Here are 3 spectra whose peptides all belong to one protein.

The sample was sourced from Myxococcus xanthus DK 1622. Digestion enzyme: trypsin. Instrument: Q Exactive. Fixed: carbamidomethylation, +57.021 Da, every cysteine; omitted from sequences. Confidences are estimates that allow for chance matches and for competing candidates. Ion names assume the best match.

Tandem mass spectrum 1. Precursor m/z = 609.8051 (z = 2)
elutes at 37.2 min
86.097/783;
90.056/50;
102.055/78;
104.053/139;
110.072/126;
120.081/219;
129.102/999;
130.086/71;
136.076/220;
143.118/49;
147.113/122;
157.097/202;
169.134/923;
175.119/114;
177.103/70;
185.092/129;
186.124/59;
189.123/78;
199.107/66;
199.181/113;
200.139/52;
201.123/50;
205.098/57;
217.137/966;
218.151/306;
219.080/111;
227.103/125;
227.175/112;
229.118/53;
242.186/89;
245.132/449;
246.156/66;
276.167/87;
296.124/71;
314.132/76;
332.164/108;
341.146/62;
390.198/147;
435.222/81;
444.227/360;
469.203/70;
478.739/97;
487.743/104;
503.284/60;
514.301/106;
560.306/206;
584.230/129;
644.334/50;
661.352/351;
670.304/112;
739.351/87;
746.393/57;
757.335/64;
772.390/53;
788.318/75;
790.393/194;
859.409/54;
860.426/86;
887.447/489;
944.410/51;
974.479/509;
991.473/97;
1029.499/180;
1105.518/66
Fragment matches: 147.113: y1 +K, 218.151: y2 +A, 390.198: y4 +GD, 503.284: y5 +L, 560.306: y6 +G, 661.352: y7 +T, 790.393: y8 +E, 887.447: y9 +P, 444.227: y9(2+), 974.479: y10 +S, 487.743: y10(2+), 1105.518: y11 +M, 245.132: b2 +LM, 332.164: b3 +S, 129.102: y1-H2O, 130.086: y1-NH3, 200.139: y2-H2O, 201.123: y2-NH3, 772.390: y8-H2O, 435.222: y9-H2O(2+), 478.739: y10-H2O(2+), 217.137: a2, 157.097: internal SP-CO, 185.092: internal SP, 199.107: internal PE-CO, 219.080: internal MS, 227.103: internal PE, 296.124: internal SPE-H2O, 314.132: internal SPE, 86.097: immonium L/I, 102.055: immonium E, 104.053: immonium M
Best candidate: LMSPETGLGDAK, very high

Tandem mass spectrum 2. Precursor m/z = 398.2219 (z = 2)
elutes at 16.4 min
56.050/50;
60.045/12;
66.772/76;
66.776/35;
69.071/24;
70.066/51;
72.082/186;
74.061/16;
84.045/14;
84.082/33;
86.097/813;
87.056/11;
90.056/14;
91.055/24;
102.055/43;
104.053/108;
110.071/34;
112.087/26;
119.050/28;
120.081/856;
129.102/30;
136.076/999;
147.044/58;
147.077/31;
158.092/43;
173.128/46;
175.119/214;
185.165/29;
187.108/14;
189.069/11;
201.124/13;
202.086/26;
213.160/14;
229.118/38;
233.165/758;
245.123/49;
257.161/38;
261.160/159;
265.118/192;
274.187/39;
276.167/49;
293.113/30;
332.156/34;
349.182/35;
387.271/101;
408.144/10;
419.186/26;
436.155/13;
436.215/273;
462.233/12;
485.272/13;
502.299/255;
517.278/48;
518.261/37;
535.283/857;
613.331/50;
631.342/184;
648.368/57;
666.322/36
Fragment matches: 175.119: y1 +R, 349.182: y3 +SS, 436.215: y4 +S, 535.283: y5 +V, 648.368: y6 +I, 261.160: b2 +FI, 158.092: y1-NH3, 245.123: y2-NH3, 332.156: y3-NH3, 419.186: y4-NH3, 517.278: y5-H2O, 518.261: y5-NH3, 631.342: y6-NH3, 233.165: a2, 185.165: internal IV-CO, 187.108: internal VS, 213.160: internal IV, 60.045: immonium S, 72.082: immonium V, 86.097: immonium L/I, 112.087: immonium R-NH3, 120.081: immonium F
Best candidate: FIVSSSR, very high

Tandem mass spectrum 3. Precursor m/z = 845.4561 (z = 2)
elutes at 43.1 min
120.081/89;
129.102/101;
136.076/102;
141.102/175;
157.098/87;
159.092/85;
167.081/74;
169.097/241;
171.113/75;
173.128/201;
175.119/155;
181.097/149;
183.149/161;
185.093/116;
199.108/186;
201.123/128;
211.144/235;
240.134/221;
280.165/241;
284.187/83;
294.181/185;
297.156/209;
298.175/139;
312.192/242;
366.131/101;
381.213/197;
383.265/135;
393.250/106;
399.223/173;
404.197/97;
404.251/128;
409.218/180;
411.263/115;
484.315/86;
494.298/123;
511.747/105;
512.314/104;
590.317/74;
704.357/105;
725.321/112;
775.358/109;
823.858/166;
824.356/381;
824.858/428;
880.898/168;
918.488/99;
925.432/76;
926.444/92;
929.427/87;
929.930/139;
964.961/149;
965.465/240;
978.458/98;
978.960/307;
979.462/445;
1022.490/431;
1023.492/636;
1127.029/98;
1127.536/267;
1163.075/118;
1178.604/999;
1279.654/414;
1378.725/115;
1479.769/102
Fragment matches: 404.251: y4, 590.317: y6 +AD, 704.357: y7 +N, 918.488: y9 +TL, 1178.604: y11 +PY, 1279.654: y12 +T, 1378.725: y13 +V, 1479.769: y14 +T, 211.144: b2 +LP, 312.192: b3 +T, 411.263: b4 +V, 512.314: b5 +T, 129.102: y1-H2O, 294.181: b3-H2O, 393.250: b4-H2O, 494.298: b5-H2O, 183.149: a2, 383.265: a4, 484.315: a5, 280.165: internal PTV-H2O, 298.175: internal PTV, 399.223: internal PTVT, 136.076: immonium Y
Best candidate: LPTVTPYTLNADGSLK, very high

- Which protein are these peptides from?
  Lipoprotein (MXAN_1689, Q1DBN2).

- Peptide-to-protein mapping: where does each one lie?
  FIVSSSR (89-95), LPTVTPYTLNADGSLK (96-111), LMSPETGLGDAK (397-408).

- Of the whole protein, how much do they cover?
  8% (35 of 422 residues).